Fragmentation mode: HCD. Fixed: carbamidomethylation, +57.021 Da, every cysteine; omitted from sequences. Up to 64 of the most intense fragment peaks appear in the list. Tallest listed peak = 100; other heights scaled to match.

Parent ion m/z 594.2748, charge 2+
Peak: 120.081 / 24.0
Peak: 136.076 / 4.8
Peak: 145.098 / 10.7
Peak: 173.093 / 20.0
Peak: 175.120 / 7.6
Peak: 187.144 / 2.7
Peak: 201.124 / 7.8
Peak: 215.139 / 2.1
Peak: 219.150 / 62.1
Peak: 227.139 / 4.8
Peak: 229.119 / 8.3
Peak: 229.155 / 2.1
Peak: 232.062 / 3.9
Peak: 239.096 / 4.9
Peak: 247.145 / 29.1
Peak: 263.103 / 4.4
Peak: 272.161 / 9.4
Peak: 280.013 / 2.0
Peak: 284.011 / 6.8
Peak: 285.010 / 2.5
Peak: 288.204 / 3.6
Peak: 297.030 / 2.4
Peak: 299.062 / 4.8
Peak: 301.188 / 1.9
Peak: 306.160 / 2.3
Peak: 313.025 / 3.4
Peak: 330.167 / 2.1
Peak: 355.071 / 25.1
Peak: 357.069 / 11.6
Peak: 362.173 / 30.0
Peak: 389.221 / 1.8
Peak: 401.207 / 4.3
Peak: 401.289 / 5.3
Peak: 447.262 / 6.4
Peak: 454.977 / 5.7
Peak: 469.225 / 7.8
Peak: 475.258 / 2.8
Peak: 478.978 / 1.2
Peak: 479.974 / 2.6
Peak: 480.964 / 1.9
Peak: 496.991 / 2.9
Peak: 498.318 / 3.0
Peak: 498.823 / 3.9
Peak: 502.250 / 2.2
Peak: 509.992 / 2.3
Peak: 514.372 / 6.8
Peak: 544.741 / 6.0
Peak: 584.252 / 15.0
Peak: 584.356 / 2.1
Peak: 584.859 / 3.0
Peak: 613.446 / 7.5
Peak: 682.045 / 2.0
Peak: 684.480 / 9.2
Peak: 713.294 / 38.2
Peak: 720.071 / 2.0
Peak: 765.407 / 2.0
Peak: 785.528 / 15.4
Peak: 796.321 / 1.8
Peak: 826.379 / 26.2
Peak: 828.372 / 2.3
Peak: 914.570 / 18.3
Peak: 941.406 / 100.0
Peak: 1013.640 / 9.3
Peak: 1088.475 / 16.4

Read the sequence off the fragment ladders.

The precursor ion (m/z 594.2748, charge 2+) has a neutral mass of 1186.535 Da.

Series: y; read from: C-terminus; start: water plus a proton (19.018):
y1 175.120: +156.102 = R
y2 306.160: +131.040 = M
y3 469.225: +163.065 = Y
y4 584.252: +115.027 = D
y5 713.294: +129.042 = E
y6 826.379: +113.085 = L/I
y7 941.406: +115.027 = D
y8 1088.475: +147.069 = F
Last y ion to MH+: 99.07 = V

b ladder as read from the N-terminus, with a proton (1.007) as the base:
b2 247.145: +246.138 = possibly F + V (order not shown)
b3 362.173: +115.028 = D
b4 475.258: +113.085 = L/I

Match: VFDIEDYMR, calculated mass 1186.533 Da. Caveat: nothing in these steps tells L from I.

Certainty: near certain
Interpreted peaks: 175.12 [y1], 306.16 [y2], 469.23 [y3], 584.25 [y4], 713.29 [y5], 826.38 [y6], 941.41 [y7], 1088.48 [y8], 544.74 [y8(2+)], 247.15 [b2], 362.17 [b3], 475.26 [b4], 219.15 [a2], 447.26 [a4], 201.12 [internal-DI-CO], 229.12 [internal-DI], 263.10 [internal-FD], 120.08 [immonium F], 136.08 [immonium Y]